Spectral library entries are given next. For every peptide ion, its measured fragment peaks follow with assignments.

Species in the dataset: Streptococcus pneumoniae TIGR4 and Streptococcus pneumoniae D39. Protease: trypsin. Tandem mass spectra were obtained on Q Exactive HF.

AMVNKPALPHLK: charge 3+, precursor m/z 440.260
<peaks>
104.053 / 7% Imm-M
110.072 / 6% Imm-H
127.087 / 100%
129.103 / 53% y1-H2O
130.098 / 7%
141.103 / 3%
147.113 / 8% y1
153.101 / 2%
155.081 / 2%
158.099 / 3%
166.063 / 4%
169.097 / 7%
175.090 / 41% a2
184.108 / 6%
186.124 / 3%
197.092 / 3%
198.124 / 4%
203.101 / 23%
207.125 / 6%
208.109 / 4%
209.092 / 14%
214.119 / 7%
225.136 / 4%
226.118 / 28%
231.118 / 4%
235.119 / 37%
243.145 / 14%
247.658 / 3% y4 2+
251.152 / 6%
252.145 / 2%
260.197 / 10% y2
282.181 / 5% int PAL
324.199 / 2%
325.189 / 4%
345.163 / 2%
348.206 / 8% int LPH
366.215 / 2%
379.238 / 4%
388.247 / 4% y7 2+
397.255 / 10% y3
407.246 / 4%
410.276 / 2% int KPAL
452.291 / 3% y8 2+
476.297 / 4% y4-H2O
488.304 / 2%
494.318 / 57% y4
495.311 / 14%
496.304 / 2%
516.293 / 6% int PALPH
524.337 / 2%
601.375 / 4%
607.393 / 5% y5
629.377 / 11% int PALPHL
630.372 / 3%
647.386 / 2%
678.431 / 6% y6
712.395 / 2% b7
757.479 / 3%
775.482 / 57% y7
903.585 / 4% y8
904.544 / 3%
</peaks>
Confidence: high